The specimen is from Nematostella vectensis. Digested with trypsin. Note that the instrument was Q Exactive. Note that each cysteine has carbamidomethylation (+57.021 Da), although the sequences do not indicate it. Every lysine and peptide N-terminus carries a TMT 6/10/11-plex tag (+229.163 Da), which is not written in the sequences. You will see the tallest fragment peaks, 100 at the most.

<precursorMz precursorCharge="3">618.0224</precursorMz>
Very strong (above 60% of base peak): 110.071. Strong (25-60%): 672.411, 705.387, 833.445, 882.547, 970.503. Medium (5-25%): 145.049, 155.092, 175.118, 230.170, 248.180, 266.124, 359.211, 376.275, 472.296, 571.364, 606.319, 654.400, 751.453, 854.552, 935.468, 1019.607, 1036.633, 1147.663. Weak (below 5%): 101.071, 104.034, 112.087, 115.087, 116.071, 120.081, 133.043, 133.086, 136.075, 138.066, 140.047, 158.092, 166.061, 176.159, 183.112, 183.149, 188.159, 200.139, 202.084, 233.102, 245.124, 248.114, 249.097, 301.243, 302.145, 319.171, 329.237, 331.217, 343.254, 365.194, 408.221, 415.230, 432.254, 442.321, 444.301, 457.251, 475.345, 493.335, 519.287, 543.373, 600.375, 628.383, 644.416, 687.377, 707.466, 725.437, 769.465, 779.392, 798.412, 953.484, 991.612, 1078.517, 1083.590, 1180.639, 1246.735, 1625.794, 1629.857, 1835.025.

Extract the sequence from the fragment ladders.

The precursor at m/z 618.0224, charge 3+, has a neutral mass of 1851.045 Da.

y ladder, read from the C-terminal end, beginning with water plus a proton (19.018):
y1 175.118: +156.100 = R
y3 319.171: +144.053 = possibly G + S
y4 432.254: +113.083 = L/I
y5 519.287: +87.033 = S
y6 606.319: +87.032 = S
y7 705.387: +99.068 = V
y8 833.445: +128.058 = Q
y9 970.503: +137.058 = H
y10 1083.590: +113.087 = L/I
y11 1180.639: +97.049 = P
Difference between MH+ and the last y ion: 671.41 = a gap of unknown composition

For the b series, read from the N-terminus and start from a proton (1.007):
b1 359.211: +358.204 = E with the terminal +229.16
b2 472.296: +113.085 = L/I
b3 571.364: +99.068 = V
b4 672.411: +101.047 = T
b5 769.465: +97.054 = P
b6 882.547: +113.082 = L/I
b7 1019.607: +137.060 = H
b8 1147.663: +128.056 = Q
b9 1246.735: +99.072 = V

From these steps alone: ELVTPLHQVSSL[gap 144.053]R. Each L may be isoleucine.

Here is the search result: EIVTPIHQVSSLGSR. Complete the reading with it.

144.053 = GS (calculated 144.053)
Calculated mass 1851.042 Da; observed 1851.045 Da.

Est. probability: 0.99
Identified fragments:
101.071: imm Q
110.071: imm H
112.087: imm R-NH3
158.092: y1-NH3
175.118: y1
230.170: cleaved tag
245.124: y2-NH3
266.124: internal HQ
302.145: y3-NH3
319.171: y3
331.217: a1
359.211: b1
365.194: internal HQV
408.221: y8-H2O(2+)
415.230: y4-NH3
432.254: y4
444.301: a2
472.296: b2
519.287: y5
543.373: a3
571.364: b3
606.319: y6
644.416: a4
654.400: b4-H2O
672.411: b4
687.377: y7-H2O
705.387: y7
751.453: b5-H2O
769.465: b5
833.445: y8
854.552: a6
882.547: b6
953.484: y9-NH3
970.503: y9
991.612: a7
1019.607: b7
1083.590: y10
1147.663: b8
1180.639: y11
1246.735: b9